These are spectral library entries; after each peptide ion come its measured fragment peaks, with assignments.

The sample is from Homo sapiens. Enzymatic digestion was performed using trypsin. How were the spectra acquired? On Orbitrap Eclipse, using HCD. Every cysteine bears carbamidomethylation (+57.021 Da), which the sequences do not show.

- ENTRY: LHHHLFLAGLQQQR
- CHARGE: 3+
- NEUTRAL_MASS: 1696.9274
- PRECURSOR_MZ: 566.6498
idx	m/z (Th)	RelativeIntensity	assignment
1	110.072	316	immonium H
2	120.081	310	immonium F
3	129.102	600
4	173.129	304
5	175.119	237	y1
6	185.165	230
7	200.139	400
8	213.161	311
9	251.151	500	b2
10	256.166	276
11	270.181	328
12	355.235	338	internal LAGL
13	369.251	314
14	370.203	266	b3-H2O
15	379.221	316
16	385.192	353
17	393.216	544	b6++
18	393.712	232
19	440.320	262
20	468.319	338
21	510.280	238
22	521.258	303
23	525.262	259
24	559.296	696	y4
25	562.541	349
26	606.355	310
27	622.298	770
28	729.400	786	y6
29	757.408	227
30	769.376	363
31	770.366	293
32	776.416	321
33	800.440	914	y7
34	856.393	341
35	882.499	463
36	890.479	530
37	904.473	347
38	913.528	409	y8
39	943.434	999
40	986.621	320
//
Estimated confidence: 99%

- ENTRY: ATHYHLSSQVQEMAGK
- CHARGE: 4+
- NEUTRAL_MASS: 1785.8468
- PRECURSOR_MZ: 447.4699
idx	m/z (Th)	RelativeIntensity	assignment
1	120.081	33
2	129.102	51	y1-H2O
3	149.023	68
4	149.045	99
5	151.042	30
6	167.056	37
7	168.056	24
8	175.119	29
9	204.134	53	y2
10	207.113	32
11	223.064	31
12	225.041	42
13	275.172	62	y3
14	326.984	48
15	329.191	24
16	341.019	119
17	343.017	421
18	344.995	33
19	347.202	26
20	359.029	196
21	361.027	999
22	405.698	47	b7++
23	406.211	64	y4
24	409.458	25
25	431.088	148
26	449.219	26	b8++
27	457.728	91
28	476.249	43
29	501.155	27
30	504.238	41	b9-H2O++
31	504.746	27
32	513.248	64	b9++
33	535.253	51	y5
34	589.329	55
35	610.275	65	b5
36	636.365	28
37	645.375	42
38	646.282	56	y6-NH3
39	723.345	43	b6
40	1341.067	25
//
Estimated confidence: 99%

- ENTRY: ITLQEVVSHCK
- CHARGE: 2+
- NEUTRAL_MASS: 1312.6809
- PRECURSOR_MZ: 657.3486
idx	m/z (Th)	RelativeIntensity	assignment
1	110.071	135	immonium H
2	129.102	159	y1-H2O
3	142.123	150
4	173.129	124
5	181.591	169
6	187.144	725	a2
7	197.129	448	b2-H2O
8	215.140	674	b2
9	242.151	421	internal LQ
10	258.108	182	internal QE
11	307.144	516	y2
12	310.213	315	b3-H2O
13	343.199	123	internal TLQ
14	371.194	168	internal LQE
15	430.306	153
16	444.203	381	y3
17	472.243	158	internal TLQE
18	484.738	225	y8-H2O++
19	485.229	375	y8-NH3++
20	492.263	144
21	493.742	125	y8++
22	531.237	657	y4
23	531.547	122
24	532.769	221
25	550.285	402	y9++
26	573.634	133
27	573.972	145
28	585.325	131	b5
29	600.807	328	y10++
30	630.307	863	y5
31	729.375	712	y6
32	744.428	263
33	769.397	118
34	840.401	195	y7-H2O
35	858.417	999	y7
36	873.471	220
37	969.451	295	y8-NH3
38	986.472	435	y8
39	1099.557	237	y9
40	1200.591	124
//
Estimated confidence: 99%

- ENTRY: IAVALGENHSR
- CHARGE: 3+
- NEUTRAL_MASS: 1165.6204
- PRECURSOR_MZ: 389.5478
idx	m/z (Th)	RelativeIntensity	assignment
1	84.080	60
2	86.096	431	immonium L/I
3	99.136	78
4	104.607	89
5	106.744	89
6	110.072	105	immonium H
7	120.081	268
8	127.933	96
9	129.103	142
10	143.118	323	internal AV-CO
11	157.134	509	a2
12	159.486	109
13	171.113	370	internal AV
14	171.992	122
15	175.120	238	y1
16	181.594	251
17	185.129	164	b2
18	191.335	112
19	194.430	118
20	242.150	144	internal AVA
21	270.035	137
22	274.188	149
23	322.809	161
24	350.161	235	y6++
25	355.070	229
26	356.072	380
27	399.209	190	y3
28	406.707	206	y7++
29	442.223	194	y8++
30	513.257	236	y4
31	518.268	164	y10-H2O++
32	536.921	156
33	699.101	154
34	699.319	999	y6
35	812.401	257	y7
36	883.435	195	y8
//
Estimated confidence: 99%